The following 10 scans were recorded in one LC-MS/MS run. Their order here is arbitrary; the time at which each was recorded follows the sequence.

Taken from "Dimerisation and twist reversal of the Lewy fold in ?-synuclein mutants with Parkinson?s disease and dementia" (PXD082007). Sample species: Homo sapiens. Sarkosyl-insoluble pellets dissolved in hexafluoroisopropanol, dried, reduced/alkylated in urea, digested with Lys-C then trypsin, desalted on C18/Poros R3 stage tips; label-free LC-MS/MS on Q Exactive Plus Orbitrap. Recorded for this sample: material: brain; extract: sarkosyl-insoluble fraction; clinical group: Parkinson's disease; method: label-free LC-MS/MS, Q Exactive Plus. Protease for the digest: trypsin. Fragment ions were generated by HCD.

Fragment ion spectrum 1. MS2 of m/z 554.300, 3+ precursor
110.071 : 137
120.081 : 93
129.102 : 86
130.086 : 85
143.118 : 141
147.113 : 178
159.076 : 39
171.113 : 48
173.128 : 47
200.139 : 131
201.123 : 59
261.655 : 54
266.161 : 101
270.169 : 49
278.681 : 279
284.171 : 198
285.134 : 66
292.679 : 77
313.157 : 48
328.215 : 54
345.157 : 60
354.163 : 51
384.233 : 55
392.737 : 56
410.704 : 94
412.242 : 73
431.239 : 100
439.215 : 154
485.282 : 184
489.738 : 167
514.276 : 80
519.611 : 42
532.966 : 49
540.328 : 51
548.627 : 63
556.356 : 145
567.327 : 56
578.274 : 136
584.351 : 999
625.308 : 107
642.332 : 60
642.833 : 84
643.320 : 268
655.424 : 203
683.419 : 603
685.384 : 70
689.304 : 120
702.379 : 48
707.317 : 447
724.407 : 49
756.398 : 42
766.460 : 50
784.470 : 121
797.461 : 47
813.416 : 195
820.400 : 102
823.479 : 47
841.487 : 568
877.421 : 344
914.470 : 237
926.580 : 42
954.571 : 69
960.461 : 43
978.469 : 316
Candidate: NIRTVVTGIEM(+15.99)FHK, firm
Fragment matches: 584.35 [b5], 683.42 [b6], 841.49 [b8], 707.32 [y5], 877.42 [y7], 978.47 [y8], 643.32 [y5-CH4SO], 914.47 [y8-CH4SO], 655.42 [a6], 284.17 [y2], 485.28 [b4], 147.11 [y1], 489.74 [y8++], 439.22 [y7++], 556.36 [a5], 143.12 [int(GI-CO)], 110.07 [imm(H)], 578.27 [y4], 200.14 [a2], 784.47 [b7], 689.30 [y5-H2O], 820.40 [y6], 266.16 [y2-H2O], 431.24 [y3], 410.70 [y6++], 120.08 [imm(F)], 129.10 [y1-H2O], 130.09 [y1-NH3], 514.28 [y4-CH4SO], 292.68 [b5++], 412.24 [b8-H2O++], 954.57 [b9], 285.13 [int(FH)], 548.63 [p-NH3+++], 345.16 [y5-H2O++], 201.12 [int(TV)], 567.33 [b5-NH3], 392.74 [b7++], 384.23 [b3], 354.16 [y5++], 766.46 [b7-H2O], 532.97 [p-CH4SO+++], 171.11 [int(GI)], 823.48 [b8-H2O], 173.13 [int(TV-CO)], 960.46 [y8-H2O], 926.58 [a9], 756.40 [y6-CH4SO], 159.08 [int(TG)]
Elution time: 114.0 minutes

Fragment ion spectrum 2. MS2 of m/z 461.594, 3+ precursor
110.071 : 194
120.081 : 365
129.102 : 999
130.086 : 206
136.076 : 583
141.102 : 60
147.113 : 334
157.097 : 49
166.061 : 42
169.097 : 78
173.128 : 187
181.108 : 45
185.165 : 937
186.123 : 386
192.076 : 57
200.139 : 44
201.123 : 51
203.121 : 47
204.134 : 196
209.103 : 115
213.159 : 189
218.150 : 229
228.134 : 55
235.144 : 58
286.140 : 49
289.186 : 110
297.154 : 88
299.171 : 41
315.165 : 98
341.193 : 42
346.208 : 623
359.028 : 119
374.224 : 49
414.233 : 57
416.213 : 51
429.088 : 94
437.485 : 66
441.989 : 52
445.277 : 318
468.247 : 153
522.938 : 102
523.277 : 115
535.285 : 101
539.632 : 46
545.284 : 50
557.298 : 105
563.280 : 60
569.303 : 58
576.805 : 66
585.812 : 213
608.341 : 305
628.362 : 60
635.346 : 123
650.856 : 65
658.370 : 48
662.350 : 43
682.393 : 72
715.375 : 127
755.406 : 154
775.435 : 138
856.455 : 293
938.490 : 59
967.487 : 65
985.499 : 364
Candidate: LVGKETFYVGAAK, firm
Fragment matches: 129.10 [y1-H2O], 185.17 [a2], 346.21 [y4], 136.08 [imm(Y)], 186.12 [int(GK)], 120.08 [imm(F)], 985.50 [y9], 147.11 [y1], 445.28 [y5], 608.34 [y6], 856.46 [y8], 218.15 [y2], 585.81 [y11++], 130.09 [y1-NH3], 213.16 [b2], 755.41 [y7], 775.44 [b7], 635.35 [y12++], 289.19 [y3], 557.30 [y10++], 315.17 [int(GKE)], 297.15 [int(GKE-H2O)], 576.81 [y11-H2O++], 967.49 [y9-H2O], 628.36 [b6], 938.49 [b8], 414.23 [int(VGKE)], 228.13 [int(VGA)], 416.21 [int(GKET)], 201.12 [y2-NH3], 157.10 [int(VG)], 200.14 [y2-H2O], 299.17 [int(VGAA)]
Elution time: 72.5 minutes

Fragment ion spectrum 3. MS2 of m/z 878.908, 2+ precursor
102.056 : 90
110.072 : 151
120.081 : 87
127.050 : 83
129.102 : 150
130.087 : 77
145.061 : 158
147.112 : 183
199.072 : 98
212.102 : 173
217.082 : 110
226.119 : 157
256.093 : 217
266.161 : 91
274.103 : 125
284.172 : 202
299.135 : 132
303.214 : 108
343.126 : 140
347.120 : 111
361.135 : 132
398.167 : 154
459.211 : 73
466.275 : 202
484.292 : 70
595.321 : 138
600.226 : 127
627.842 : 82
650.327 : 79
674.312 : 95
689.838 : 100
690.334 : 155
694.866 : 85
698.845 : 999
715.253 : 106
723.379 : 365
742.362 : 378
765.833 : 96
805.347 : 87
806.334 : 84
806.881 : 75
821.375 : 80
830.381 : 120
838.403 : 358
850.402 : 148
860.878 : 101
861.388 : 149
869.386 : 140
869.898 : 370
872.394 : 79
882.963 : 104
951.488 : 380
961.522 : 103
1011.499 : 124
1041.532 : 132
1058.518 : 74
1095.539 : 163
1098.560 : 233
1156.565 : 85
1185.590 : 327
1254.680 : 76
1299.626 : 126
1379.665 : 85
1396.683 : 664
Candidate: GSESPNSFLDQEYRK, firm
Fragment matches: 698.85 [y11++], 1396.68 [y11], 951.49 [y7], 742.36 [y12++], 869.90 [p-H2O++], 723.38 [y5], 838.40 [y6], 1185.59 [y9], 1098.56 [y8], 256.09 [b3-H2O], 466.28 [y3], 147.11 [y1], 212.10 [int(PN)], 145.06 [b2], 690.33 [y11-NH3++], 129.10 [y1-H2O], 850.40 [y14++], 343.13 [b4-H2O], 595.32 [y4], 361.14 [b4], 299.14 [int(SPN)], 1299.63 [y10], 274.10 [b3], 217.08 [int(SE)], 303.21 [y2], 689.84 [y11-H2O++], 199.07 [int(SE-H2O)], 674.31 [int(PNSFLD)], 102.06 [imm(E)], 120.08 [imm(F)], 1379.67 [y11-NH3], 806.33 [b8], 127.05 [b2-H2O], 821.38 [y6-NH3], 650.33 [y10++], 130.09 [y1-NH3], 806.88 [y13++]
Elution time: 81.9 minutes

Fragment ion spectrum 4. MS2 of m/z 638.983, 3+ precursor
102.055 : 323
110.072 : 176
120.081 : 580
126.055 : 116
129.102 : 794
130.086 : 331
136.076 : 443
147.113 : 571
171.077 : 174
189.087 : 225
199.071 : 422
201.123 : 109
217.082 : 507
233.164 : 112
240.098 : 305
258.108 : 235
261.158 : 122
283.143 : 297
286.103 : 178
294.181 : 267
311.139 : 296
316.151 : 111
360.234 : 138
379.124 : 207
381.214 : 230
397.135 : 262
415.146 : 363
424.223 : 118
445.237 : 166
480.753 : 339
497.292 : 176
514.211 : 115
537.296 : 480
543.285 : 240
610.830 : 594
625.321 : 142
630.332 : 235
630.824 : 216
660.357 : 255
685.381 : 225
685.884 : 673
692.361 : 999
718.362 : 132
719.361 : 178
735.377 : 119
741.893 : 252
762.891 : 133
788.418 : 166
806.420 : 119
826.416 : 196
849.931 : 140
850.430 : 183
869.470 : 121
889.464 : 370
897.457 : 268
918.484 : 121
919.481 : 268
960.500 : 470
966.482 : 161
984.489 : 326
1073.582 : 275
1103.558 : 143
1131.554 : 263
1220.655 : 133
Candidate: ESSEVYFLATQYHGRK, firm
Fragment matches: 692.36 [y11++], 129.10 [y1-H2O], 610.83 [y10++], 120.08 [imm(F)], 147.11 [y1], 217.08 [b2], 537.30 [y9++], 960.50 [y8], 136.08 [imm(Y)], 199.07 [b2-H2O], 889.46 [y7], 415.15 [b4-H2O], 480.75 [y8++], 130.09 [y1-NH3], 102.06 [a1], 283.14 [int(YF-CO)], 311.14 [int(YF)], 1073.58 [y9], 660.36 [y5], 741.89 [y12++], 189.09 [a2], 850.43 [y14++ M+1], 286.10 [b3-H2O], 497.29 [y4], 110.07 [imm(H)], 445.24 [y7++], 788.42 [y6], 849.93 [y14++], 360.23 [y3], 1220.66 [y10], 261.16 [int(FL)], 806.42 [y13++], 424.22 [int(YFL)], 514.21 [b5-H2O], 233.16 [int(FL-CO)], 316.15 [int(SEV)]
Probable second peptide in the scan: REGVTPWASFK [z=2] - 294.18 [y2], 381.21 [y3], 543.29 [b5], 735.38 [y6], 826.42 [b7], 897.46 [b8], 984.49 [b9], 1131.55 [b10]
Elution time: 95.3 minutes

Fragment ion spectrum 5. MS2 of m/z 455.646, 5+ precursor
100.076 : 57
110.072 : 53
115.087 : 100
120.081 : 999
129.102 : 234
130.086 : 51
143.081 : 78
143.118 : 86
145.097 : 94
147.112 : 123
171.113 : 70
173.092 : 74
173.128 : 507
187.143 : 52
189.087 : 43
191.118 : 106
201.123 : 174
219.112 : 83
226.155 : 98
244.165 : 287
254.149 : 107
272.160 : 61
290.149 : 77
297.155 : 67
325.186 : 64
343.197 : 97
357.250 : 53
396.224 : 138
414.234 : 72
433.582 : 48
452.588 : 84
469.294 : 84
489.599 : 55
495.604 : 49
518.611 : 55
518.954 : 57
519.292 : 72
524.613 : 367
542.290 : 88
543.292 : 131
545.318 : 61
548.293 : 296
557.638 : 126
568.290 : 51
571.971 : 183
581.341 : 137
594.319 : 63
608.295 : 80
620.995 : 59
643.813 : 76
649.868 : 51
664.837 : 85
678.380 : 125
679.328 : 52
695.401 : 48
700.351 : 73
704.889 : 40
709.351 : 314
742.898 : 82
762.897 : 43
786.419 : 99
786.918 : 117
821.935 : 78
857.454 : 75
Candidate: ATVAAFAASEGHSHPRVVELPK, firm
Fragment matches: 120.08 [imm(F)], 173.13 [int(TV-CO)], 524.61 [y14+++], 548.29 [y15+++], 244.17 [y2], 129.10 [y1-H2O], 571.97 [y16+++], 201.12 [int(TV)], 396.22 [b5-H2O], 581.34 [y10++], 543.29 [b6-H2O], 678.38 [y12++], 147.11 [y1], 786.92 [y14++ M+1], 254.15 [b3-H2O], 191.12 [int(AF-CO)], 115.09 [int(AA-CO)], 786.42 [y14++], 226.16 [y2-H2O], 343.20 [b4], 145.10 [a2], 143.12 [int(VA-CO)], 452.59 [y12+++], 469.29 [y8++], 219.11 [int(AF)], 742.90 [y13++], 143.08 [int(AA)], 821.94 [y15++], 290.15 [int(AAF)], 857.45 [y16++], 173.09 [b2], 414.23 [b5], 171.11 [int(VA)], 325.19 [b4-H2O], 272.16 [b3], 621.00 [y17+++], 357.25 [y3], 110.07 [imm(H)], 649.87 [y11++], 130.09 [y1-NH3], 495.60 [y13+++], 433.58 [y11+++]
Elution time: 93.5 minutes

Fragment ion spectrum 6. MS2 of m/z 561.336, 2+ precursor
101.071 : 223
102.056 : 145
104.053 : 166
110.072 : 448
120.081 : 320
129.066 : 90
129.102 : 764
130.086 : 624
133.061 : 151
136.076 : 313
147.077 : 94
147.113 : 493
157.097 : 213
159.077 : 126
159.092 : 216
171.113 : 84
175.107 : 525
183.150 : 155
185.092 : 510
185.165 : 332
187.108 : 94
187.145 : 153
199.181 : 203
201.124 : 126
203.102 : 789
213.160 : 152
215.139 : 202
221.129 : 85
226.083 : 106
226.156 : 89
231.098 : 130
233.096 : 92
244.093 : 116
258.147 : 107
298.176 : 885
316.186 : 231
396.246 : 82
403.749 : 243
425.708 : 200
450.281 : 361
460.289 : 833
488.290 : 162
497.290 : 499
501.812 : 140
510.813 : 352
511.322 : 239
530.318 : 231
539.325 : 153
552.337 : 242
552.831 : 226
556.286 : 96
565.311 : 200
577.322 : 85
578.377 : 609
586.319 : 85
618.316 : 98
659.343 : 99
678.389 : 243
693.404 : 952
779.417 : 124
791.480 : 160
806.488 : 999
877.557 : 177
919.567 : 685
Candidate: TTLLDKFRK, firm
Fragment matches: 806.49 [y6], 693.40 [y5], 298.18 [b3-H2O], 460.29 [y7++], 203.10 [b2], 129.10 [y1-H2O], 919.57 [y7], 130.09 [y1-NH3], 578.38 [y4], 175.11 [a2], 185.09 [b2-H2O], 147.11 [y1], 450.28 [y3], 510.81 [y8++], 120.08 [imm(F)], 403.75 [y6++], 552.34 [p-H2O++], 316.19 [b3], 215.14 [int(TL)], 187.15 [int(TL-CO)], 501.81 [y8-H2O++]
Elution time: 71.8 minutes

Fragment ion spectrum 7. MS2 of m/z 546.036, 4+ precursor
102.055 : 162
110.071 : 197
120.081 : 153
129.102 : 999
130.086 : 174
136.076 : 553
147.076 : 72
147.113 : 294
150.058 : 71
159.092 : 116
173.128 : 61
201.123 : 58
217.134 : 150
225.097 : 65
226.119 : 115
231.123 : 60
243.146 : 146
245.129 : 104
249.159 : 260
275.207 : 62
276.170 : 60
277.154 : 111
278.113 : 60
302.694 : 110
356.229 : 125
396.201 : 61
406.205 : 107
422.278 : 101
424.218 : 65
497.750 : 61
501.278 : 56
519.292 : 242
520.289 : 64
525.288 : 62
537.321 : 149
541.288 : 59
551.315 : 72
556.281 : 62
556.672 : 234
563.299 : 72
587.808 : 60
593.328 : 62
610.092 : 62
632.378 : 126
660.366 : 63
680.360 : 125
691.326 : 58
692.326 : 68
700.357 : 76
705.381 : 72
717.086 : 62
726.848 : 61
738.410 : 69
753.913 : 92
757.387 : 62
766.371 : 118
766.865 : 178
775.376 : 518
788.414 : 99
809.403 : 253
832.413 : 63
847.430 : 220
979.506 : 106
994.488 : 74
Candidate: IYNKIPGTSNNGLEEEFKK, firm
Fragment matches: 129.10 [y1-H2O], 136.08 [imm(Y)], 775.38 [y14++], 147.11 [y1], 249.16 [a2], 809.40 [y6], 519.29 [b4], 766.87 [y14-NH3++], 130.09 [y1-NH3], 102.06 [imm(E)], 120.08 [imm(F)], 243.15 [int(NK)], 632.38 [b5], 356.23 [int(NKI)], 680.36 [y5], 766.37 [y14-H2O++], 277.15 [b2], 406.21 [int(YNK)], 979.51 [y8], 422.28 [y3], 551.32 [y4], 275.21 [y2], 396.20 [y6-H2O++], 726.85 [y13++], 278.11 [int(YN)], 276.17 [int(FK)], 501.28 [b4-H2O]
Elution time: 95.4 minutes

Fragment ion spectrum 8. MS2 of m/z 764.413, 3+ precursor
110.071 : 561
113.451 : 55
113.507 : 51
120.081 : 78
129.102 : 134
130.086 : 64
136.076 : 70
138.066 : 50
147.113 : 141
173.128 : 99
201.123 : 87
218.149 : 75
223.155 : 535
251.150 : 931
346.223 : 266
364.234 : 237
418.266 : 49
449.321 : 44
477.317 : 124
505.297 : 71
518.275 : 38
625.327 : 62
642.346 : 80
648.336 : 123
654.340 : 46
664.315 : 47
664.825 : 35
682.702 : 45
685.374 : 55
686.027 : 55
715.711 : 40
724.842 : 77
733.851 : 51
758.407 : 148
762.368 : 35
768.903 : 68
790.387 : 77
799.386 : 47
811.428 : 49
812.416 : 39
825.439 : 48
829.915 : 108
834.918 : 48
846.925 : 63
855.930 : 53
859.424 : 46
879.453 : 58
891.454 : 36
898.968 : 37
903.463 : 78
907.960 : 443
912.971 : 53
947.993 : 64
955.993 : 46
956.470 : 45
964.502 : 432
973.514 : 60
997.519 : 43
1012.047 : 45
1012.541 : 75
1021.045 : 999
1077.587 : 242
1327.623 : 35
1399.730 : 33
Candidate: HLLIGVSSDRGLC(+57.02)GAIHSSIAK, firm
Fragment matches: 1021.05 [y20++], 251.15 [b2], 110.07 [imm(H)], 223.16 [a2], 907.96 [y18++], 964.50 [y19++], 346.22 [b3-H2O], 1077.59 [y21++], 364.23 [b3], 758.41 [p-H2O+++], 147.11 [y1], 129.10 [y1-H2O], 477.32 [b4], 829.92 [y16++], 201.12 [y2-NH3], 218.15 [y2], 1012.54 [y20-NH3++], 505.30 [y5], 768.90 [b15++], 130.09 [y1-NH3], 625.33 [y6-NH3], 879.45 [y17++], 685.37 [y13++], 418.27 [y4], 825.44 [b16++], 955.99 [y19-NH3++], 1012.05 [y20-H2O++], 449.32 [a4]
Elution time: 115.4 minutes

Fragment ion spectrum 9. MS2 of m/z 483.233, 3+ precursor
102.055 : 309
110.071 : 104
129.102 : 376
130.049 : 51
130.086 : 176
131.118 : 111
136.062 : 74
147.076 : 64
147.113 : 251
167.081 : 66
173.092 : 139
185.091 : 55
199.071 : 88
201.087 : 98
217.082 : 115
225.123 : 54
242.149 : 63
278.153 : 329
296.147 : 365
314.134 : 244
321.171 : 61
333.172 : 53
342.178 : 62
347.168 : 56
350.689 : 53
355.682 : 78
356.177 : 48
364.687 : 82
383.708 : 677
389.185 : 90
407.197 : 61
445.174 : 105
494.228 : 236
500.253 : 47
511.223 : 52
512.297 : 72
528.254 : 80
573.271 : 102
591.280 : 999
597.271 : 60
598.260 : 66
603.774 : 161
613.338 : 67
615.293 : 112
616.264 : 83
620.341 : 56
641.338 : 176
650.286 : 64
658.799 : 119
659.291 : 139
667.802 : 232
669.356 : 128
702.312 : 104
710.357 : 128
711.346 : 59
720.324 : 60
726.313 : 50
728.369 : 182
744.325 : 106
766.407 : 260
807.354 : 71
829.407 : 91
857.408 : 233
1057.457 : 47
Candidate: LQRNESEPSEMK, firm
Fragment matches: 591.28 [y5], 129.10 [y1-H2O], 296.15 [y5++], 278.15 [y2], 102.06 [imm(E)], 147.11 [y1], 314.13 [int(SEP)], 494.23 [y4], 857.41 [b7], 667.80 [y11++], 728.37 [b6], 130.09 [y1-NH3], 641.34 [b5], 603.77 [y10++], 659.29 [y11-NH3++], 710.36 [b6-H2O], 658.80 [y11-H2O++], 217.08 [int(ES)], 445.17 [int(PSEM)], 702.31 [y6-H2O], 573.27 [y5-H2O], 389.19 [y3-H2O], 199.07 [int(ES-H2O)], 364.69 [b6++], 528.25 [int(QRNE)], 355.68 [b6-H2O++], 512.30 [b4], 807.35 [y7], 613.34 [a5], 167.08 [int(PS-H2O)], 242.15 [b2], 321.17 [b5++], 407.20 [y3], 720.32 [y6], 711.35 [b6-NH3], 185.09 [int(PS)], 225.12 [b2-NH3], 356.18 [b6-NH3++]
Elution time: 16.2 minutes

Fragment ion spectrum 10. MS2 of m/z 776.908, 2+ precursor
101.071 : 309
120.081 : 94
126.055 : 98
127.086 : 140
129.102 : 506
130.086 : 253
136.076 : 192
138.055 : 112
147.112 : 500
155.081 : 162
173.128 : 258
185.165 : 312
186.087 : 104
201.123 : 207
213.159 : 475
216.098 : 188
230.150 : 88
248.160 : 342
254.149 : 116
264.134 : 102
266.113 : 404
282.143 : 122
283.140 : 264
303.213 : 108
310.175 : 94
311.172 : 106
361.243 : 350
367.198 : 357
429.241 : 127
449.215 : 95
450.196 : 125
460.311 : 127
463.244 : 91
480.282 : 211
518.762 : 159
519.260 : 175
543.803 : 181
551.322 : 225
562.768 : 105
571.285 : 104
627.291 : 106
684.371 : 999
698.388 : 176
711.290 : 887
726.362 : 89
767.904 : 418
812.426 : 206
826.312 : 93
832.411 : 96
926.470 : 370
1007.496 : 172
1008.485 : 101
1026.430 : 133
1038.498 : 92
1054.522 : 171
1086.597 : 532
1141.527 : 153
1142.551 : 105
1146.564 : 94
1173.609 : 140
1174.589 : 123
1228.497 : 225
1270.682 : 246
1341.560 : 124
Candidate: QGPPSPC(+57.02)QQLVLTK, firm
Fragment matches: 684.37 [y12++], 1086.60 [y9], 129.10 [y1-H2O], 147.11 [y1], 213.16 [int(LV)], 767.90 [p-H2O++], 266.11 [b3-NH3], 361.24 [y3], 248.16 [y2], 185.17 [int(LV-CO)], 101.07 [a1], 283.14 [b3], 130.09 [y1-NH3], 1270.68 [y11], 543.80 [y9++], 155.08 [int(GP)], 127.09 [int(GP-CO)], 460.31 [y4], 450.20 [b5-NH3], 282.14 [int(PPS)], 627.29 [int(PC(+57.02)QQL)], 186.09 [b2], 264.13 [int(PPS-H2O)], 449.22 [b5-H2O], 726.36 [int(PC(+57.02)QQLV)], 230.15 [y2-H2O]
Elution time: 90.6 minutes